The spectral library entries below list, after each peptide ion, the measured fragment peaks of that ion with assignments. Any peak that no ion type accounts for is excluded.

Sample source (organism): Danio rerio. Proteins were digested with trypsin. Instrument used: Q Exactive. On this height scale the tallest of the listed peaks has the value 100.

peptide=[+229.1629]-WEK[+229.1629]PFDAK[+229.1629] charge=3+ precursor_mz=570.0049
-----
120.081 (14) Imm-F
230.171 (100) tag ion
376.276 (39) y(1)
447.314 (34) y(2)
545.293 (10) b(2)
806.461 (16) y(5)
-----
Chance of being right: 99%